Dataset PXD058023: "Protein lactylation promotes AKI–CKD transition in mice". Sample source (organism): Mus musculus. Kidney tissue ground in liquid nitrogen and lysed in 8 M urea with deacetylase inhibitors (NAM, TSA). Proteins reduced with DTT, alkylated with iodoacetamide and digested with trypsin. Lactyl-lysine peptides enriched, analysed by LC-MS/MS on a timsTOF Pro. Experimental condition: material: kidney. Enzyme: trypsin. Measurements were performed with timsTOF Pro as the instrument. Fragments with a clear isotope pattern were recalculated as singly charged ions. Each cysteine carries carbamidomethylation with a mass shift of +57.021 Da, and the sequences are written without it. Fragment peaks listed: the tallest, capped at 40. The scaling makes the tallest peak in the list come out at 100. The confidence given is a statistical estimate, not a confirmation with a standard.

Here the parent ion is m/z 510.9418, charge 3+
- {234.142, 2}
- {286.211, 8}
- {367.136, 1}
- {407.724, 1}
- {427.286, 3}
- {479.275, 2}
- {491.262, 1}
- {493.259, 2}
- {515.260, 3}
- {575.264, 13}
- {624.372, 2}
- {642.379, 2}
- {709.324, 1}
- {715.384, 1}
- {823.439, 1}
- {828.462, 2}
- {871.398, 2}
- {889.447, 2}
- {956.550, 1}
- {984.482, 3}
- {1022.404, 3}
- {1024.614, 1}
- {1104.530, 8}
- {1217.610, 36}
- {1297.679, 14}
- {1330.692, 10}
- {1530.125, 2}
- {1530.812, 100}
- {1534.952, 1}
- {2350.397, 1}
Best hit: K[+72.0211]ILSQWKPEDSK, probability 75%
Fragment assignments: 234.142 y2, 575.264 y5, 889.447 y7, 1104.530 y9, 1217.610 y10, 1330.692 y11, 427.286 b3, 642.379 b5, 828.462 b6, 956.550 b7, 1297.679 b10, 624.372 b5-H2O, 286.211 a2, 1530.812 parent, 515.260 LSQW internal